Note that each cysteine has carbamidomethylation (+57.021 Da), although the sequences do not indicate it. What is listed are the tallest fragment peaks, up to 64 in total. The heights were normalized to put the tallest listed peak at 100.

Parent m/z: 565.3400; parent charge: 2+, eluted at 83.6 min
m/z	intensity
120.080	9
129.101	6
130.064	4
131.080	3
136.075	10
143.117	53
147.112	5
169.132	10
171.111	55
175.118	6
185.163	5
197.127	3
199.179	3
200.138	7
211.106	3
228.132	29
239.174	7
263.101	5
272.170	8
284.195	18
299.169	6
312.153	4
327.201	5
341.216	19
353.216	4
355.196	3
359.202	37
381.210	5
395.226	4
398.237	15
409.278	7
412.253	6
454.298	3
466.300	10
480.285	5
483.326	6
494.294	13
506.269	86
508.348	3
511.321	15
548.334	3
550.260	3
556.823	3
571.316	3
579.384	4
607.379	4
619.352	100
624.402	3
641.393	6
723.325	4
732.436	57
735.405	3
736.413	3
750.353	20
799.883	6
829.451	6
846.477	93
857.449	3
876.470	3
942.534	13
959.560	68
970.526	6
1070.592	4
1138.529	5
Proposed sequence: AVLNLLFSPR
Posterior probability: 99%
PTMs: none
Calculated monoisotopic mass: 1128.6655 Da
Mass error: -0.1 ppm
Matched intensity: 80%
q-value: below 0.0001
Protein match: Tyrosine 3-monooxygenase (TH, P07101)
Residues: 111-120
Measured neutral mass: 1128.665 Da
Annotated peaks: y1 = 175.118 | y2 = 272.170 | y3 = 359.202 | y4 = 506.269 | y5 = 619.352 | y6 = 732.436 | y7 = 846.477 | y8 = 959.560 | y8^2 = 480.285 | b2 = 171.111 | b3 = 284.195 | b4 = 398.237 | b5 = 511.321 | b6 = 624.402 | y7-NH3 = 829.451 | y8-NH3 = 942.534 | b4-NH3 = 381.210 | b5-NH3 = 494.294 | b6-NH3 = 607.379 | a2 = 143.117 | a5 = 483.326 | prec-NH3^2 = 556.823 | internal LN-CO = 200.138 | internal LN = 228.132 | internal VLN = 327.201 | internal LNL = 341.216 | internal LNLL = 454.298 | imm. F = 120.080

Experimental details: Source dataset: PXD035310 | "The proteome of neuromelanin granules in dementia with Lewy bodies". Taxonomy: Homo sapiens. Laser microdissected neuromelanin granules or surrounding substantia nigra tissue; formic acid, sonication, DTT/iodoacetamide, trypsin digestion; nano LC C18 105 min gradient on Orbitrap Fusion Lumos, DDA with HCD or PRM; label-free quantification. The protease used was trypsin. Which instrument and fragmentation? Orbitrap Fusion Lumos and HCD.